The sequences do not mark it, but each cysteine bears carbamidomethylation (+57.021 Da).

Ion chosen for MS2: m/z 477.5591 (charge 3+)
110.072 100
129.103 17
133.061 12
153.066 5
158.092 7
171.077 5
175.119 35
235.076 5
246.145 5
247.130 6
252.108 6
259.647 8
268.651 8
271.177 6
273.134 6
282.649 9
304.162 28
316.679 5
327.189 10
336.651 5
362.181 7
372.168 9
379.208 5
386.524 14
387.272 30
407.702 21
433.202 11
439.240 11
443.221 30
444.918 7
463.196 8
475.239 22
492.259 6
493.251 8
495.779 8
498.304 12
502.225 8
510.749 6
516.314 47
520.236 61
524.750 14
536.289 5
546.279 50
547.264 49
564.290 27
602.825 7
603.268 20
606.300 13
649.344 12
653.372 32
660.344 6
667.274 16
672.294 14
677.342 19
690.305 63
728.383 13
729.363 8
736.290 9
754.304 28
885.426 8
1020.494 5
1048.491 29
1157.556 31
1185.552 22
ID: QIHNALSM(+15.99)SEER
Confidence: strong, 90%
Not ruled out: nothing close
Modifications: oxidation on M8
Share of listed intensity explained: 50%
Bond coverage: 9 of 11
Protein match: Trehalose-6-phosphate phosphatase (SMACR_07606, A0A8S9A197)
Position in protein: 651-662
Measured neutral mass: 1429.655 Da
Ions assigned:
* 175.12 = y1
* 304.16 = y2
* 433.20 = y3
* 520.24 = y4
* 667.27 = y5
* 754.30 = y6
* 379.21 = b3
* 493.25 = b4
* 247.13 = b4^2
* 564.29 = b5
* 282.65 = b5^2
* 158.09 = y1-NH3
* 502.23 = y4-H2O
* 252.11 = y4-NH3^2
* 690.31 = y6-CH4SO
* 736.29 = y6-H2O
* 362.18 = b3-NH3
* 475.24 = b4-H2O
* 546.28 = b5-H2O
* 547.26 = b5-NH3
* 660.34 = b6-NH3
* 235.08 = int. SM(+15.99)
* 110.07 = immonium H

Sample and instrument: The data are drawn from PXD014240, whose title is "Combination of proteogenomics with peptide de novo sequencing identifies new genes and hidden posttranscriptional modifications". Organism(s): Sordaria macrospora. Conditions of this sample: strain: R19027 (wild type); genotype: wild type; genome: PRJNA391581; material: mycelium; time: 7 days; medium: BMM liquid medium; method: trypsin digestion, pH 8. The digest was prepared with trypsin.